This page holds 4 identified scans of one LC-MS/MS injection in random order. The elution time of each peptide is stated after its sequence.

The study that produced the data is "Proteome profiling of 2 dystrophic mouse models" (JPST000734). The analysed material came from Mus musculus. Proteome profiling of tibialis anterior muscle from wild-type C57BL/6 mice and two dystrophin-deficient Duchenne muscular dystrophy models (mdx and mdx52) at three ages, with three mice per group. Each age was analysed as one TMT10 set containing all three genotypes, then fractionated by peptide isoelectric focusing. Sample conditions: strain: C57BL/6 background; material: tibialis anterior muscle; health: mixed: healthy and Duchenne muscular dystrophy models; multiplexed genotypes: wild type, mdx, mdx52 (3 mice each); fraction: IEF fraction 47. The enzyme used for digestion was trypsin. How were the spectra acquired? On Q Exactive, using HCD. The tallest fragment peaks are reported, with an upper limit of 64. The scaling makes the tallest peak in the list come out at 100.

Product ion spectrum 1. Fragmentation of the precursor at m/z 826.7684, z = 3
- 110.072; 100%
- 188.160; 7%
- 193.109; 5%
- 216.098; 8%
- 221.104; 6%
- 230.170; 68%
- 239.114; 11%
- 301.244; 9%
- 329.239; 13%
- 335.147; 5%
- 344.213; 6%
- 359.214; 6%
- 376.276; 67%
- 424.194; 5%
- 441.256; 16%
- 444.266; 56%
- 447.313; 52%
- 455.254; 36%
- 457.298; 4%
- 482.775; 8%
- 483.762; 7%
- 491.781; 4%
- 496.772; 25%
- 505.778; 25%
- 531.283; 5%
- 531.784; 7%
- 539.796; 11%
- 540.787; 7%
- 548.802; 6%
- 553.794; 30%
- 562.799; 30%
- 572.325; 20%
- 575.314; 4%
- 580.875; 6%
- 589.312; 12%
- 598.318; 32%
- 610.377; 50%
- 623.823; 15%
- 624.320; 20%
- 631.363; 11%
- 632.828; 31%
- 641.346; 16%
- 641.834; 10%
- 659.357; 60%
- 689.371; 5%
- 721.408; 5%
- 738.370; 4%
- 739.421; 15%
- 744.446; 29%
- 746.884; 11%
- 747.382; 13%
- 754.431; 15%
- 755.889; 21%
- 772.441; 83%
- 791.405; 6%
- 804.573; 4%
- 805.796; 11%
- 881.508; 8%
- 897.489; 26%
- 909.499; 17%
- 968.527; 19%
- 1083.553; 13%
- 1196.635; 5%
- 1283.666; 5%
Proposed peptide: [+229.1629]-VDQSLHTNASLDAASEYAK[+229.1629] (high, 99%)
Peak annotations:
110.07  imm H
772.44  b5
230.17  cleaved tag
376.28  y1
659.36  b4
444.27  b2
447.31  y2
610.38  y3
455.25  b6++
598.32  b9++
632.83  b10-H2O++
553.79  b8-H2O++
562.80  b8++
744.45  a5
897.49  y6
505.78  b7++
496.77  b7-H2O++
755.89  b12++
572.33  b3
968.53  y7
909.50  b6
641.35  b4-H2O
739.42  y4
754.43  b5-H2O
329.24  b1
1083.55  y8
747.38  b12-NH3++
589.31  b9-H2O++
631.36  a4
239.11  int HT
746.88  b12-H2O++
641.83  b10++
301.24  a1
216.10  int QS
881.51  a6
221.10  int HT-H2O
791.41  b13++
689.37  b11-H2O++
1196.64  y9
1283.67  y10
721.41  y4-H2O
424.19  int HTNA
Elution time: 40.2 minutes

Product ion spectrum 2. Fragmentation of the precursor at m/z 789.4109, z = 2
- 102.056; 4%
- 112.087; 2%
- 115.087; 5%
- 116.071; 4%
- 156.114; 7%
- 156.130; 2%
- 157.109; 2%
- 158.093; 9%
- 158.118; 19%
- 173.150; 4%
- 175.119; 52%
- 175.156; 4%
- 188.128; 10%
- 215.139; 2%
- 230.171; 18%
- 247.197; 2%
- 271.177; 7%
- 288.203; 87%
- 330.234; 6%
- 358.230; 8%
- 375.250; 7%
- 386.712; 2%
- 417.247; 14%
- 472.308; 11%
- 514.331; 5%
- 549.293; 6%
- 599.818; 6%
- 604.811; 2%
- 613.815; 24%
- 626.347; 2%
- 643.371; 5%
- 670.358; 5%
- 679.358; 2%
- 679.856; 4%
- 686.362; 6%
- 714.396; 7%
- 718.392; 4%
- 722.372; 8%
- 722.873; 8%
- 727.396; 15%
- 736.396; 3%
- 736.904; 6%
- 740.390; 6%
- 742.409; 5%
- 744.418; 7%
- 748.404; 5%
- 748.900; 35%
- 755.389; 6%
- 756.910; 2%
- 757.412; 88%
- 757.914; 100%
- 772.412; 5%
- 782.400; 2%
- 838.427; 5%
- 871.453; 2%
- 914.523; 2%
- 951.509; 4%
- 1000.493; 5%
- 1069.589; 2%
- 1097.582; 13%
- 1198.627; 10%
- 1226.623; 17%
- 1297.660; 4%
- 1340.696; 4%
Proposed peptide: [+229.1629]-QREEM[+15.9949]LEEIR (high, 99%)
Peak annotations:
757.91  precursor-CH4SO++ isotope
757.41  precursor-CH4SO++
288.20  y2
175.12  y1
230.17  cleaved tag
1226.62  b8-CH4SO
417.25  y3
1097.58  b7-CH4SO
158.09  y1-NH3
358.23  b1
271.18  y2-NH3
744.42  a4
755.39  b4-NH3
330.23  a1
643.37  b3
1000.49  y8-CH4SO
742.41  y6-CH4SO
514.33  b2
772.41  b4
102.06  imm E
112.09  imm R-NH3
157.11  y1-H2O
871.45  y7-CH4SO
626.35  b3-NH3
Elution time: 21.1 minutes

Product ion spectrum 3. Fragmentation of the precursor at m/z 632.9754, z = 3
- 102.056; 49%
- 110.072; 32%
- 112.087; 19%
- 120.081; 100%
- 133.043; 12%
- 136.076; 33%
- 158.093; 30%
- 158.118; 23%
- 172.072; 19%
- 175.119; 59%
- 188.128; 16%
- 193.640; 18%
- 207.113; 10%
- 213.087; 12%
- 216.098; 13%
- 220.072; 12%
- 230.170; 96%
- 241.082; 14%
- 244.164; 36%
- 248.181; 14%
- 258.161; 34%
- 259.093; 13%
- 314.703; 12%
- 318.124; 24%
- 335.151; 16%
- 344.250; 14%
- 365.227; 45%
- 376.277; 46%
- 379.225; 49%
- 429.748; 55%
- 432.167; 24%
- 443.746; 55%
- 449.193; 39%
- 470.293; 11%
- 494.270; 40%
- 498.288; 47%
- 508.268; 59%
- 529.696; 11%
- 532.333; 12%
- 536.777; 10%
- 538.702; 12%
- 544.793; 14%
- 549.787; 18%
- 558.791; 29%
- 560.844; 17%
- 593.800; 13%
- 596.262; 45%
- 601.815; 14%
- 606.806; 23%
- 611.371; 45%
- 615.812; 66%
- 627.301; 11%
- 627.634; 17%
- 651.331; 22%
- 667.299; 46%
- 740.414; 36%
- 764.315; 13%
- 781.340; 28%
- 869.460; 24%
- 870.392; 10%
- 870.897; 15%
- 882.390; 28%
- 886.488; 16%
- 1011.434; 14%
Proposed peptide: [+229.1629]-RELEEETNAFNC[+57.0215]R (high, 99%)
Peak annotations:
120.08  imm F
230.17  cleaved tag
615.81  b8++
175.12  y1
508.27  b6++
443.75  b5++
102.06  imm E
379.23  b4++
498.29  b2-NH3
667.30  y5
611.37  b3-NH3
596.26  y4
449.19  y3
740.41  b4-NH3
258.16  b2++
158.09  y1-NH3
558.79  b7++
781.34  y6
882.39  y7
869.46  b5-NH3
432.17  y3-NH3
318.12  y2-NH3
606.81  b8-H2O++
651.33  b9++
112.09  imm R-NH3
193.64  b1++
549.79  b7-H2O++
627.63  precursor-NH3+++ isotope
886.49  b5
335.15  y2
241.08  int EE-H2O
1011.43  y8
764.32  y6-NH3
259.09  int EE
216.10  int TN
133.04  imm C(cam)
314.70  b3++
627.30  precursor-NH3+++
Elution time: 30.5 minutes

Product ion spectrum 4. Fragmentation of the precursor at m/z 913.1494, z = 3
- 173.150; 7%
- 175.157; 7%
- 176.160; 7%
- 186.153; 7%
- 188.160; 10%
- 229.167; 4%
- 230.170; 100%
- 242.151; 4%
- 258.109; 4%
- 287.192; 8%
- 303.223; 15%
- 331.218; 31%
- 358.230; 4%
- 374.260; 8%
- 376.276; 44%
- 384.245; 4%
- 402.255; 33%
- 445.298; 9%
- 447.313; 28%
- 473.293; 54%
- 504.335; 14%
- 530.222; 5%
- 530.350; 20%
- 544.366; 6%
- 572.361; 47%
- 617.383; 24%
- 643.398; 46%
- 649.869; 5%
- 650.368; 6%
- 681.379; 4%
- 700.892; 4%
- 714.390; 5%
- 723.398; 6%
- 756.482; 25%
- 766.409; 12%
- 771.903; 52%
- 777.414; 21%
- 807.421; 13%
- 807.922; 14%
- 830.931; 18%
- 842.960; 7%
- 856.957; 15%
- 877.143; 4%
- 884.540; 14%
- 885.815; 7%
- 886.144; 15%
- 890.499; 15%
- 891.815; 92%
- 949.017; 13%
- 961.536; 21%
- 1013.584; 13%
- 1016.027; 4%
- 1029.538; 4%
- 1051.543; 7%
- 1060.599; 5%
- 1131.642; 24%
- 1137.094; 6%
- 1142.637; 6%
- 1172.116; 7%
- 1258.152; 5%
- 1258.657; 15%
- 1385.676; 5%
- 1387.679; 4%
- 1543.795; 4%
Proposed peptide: [+229.1629]-TAAVALQEEREDAVALC[+57.0215]SM[+15.9949]AK[+229.1629] (high, 99%)
Peak annotations:
230.17  cleaved tag
891.82  precursor-CH4SO+++
473.29  b3
771.90  b12++
572.36  b4
643.40  b5
376.28  y1
402.26  b2
331.22  b1
447.31  y2
756.48  b6
617.38  y4-CH4SO
1131.64  y9-CH4SO
961.54  y7-CH4SO
777.41  y5-CH4SO
530.35  y3-CH4SO
890.50  y6-CH4SO
856.96  b14++
303.22  a1
807.92  b13++ isotope
884.54  b7
807.42  b13++
949.02  b16++
1013.58  b8
445.30  a3
374.26  a2
544.37  a4
650.37  b10++ isotope
1060.60  y8-CH4SO
530.22  int ERED
649.87  b10++
714.39  b11++
384.25  b2-H2O
258.11  int QE
242.15  int LQ
681.38  y4
Elution time: 42.7 minutes